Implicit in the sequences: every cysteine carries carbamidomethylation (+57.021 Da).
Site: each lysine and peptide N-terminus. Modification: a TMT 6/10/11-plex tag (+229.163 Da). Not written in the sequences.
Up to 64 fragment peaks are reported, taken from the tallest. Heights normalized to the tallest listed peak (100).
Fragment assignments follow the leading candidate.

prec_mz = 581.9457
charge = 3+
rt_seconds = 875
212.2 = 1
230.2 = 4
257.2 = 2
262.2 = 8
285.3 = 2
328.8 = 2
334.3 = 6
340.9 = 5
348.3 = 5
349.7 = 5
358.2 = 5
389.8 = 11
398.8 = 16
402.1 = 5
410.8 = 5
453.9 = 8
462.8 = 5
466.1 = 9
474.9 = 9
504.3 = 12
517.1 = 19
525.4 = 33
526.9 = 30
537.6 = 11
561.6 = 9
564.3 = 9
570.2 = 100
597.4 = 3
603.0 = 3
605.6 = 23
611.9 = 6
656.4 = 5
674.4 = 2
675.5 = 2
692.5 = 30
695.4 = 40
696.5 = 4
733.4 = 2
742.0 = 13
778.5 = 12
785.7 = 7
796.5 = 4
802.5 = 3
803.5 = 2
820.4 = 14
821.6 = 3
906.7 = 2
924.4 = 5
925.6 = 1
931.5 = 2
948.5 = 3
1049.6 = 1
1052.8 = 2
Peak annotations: y2 +SR at 262.2; y4 +NQ at 504.3; y5 +T at 605.6; y6 +S at 692.5; y7 +Q at 820.4; y7 2+ at 410.8; y8 +Q at 948.5; y8 2+ at 474.9; y9 +T at 1049.6; y9 2+ at 525.4; b4 at 695.4; b5 +T at 796.5; b5 2+ at 398.8; b6 +Q at 924.4; b6 2+ at 462.8; b7 2+ +Q at 526.9; b8 2+ +S at 570.2; b11 2+ +TNQ at 742.0; y7-H2O at 802.5; b3-H2O at 564.3; b4-H3PO4 at 597.4; b5-H2O at 778.5; b6-H2O 2+ at 453.9; b8-H2O 2+ at 561.6; b9-H2O 2+ at 611.9; y8-H2O 2+ or y8-NH3 2+ at 466.1; b4 M+1 at 696.5; y7-H2O M+1 at 803.5; b6 M+1 at 925.6
ID: GS(+79.97)QITQQSTNQSR, 99%
Mods: phosphorylation on S2
Formula: C63[13C]4H116N22[15N]O29P
Monoisotopic mass: 1742.8151 Da
Share of listed intensity explained: 79%
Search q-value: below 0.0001
Organism: Homo sapiens
Order not shown by the fragments: G1-I4, N10-Q11, S12-R13

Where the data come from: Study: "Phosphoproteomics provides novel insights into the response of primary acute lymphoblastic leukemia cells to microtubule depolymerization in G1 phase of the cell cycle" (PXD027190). Derived from Homo sapiens. Experimental condition: strain: ALL-5 primary acute lymphoblastic leukemia cells; material: cells (G1 phase, elutriated); health: acute lymphoblastic leukemia; medium: Iscove's Modified Dulbecco's Medium with supplements; extract: phosphopeptide enriched (TiO2 and Fe-NTA). Enzyme: trypsin. These spectra were measured on Orbitrap Fusion Lumos. Fragment masses are of low resolution, good to about 0.5 m/z.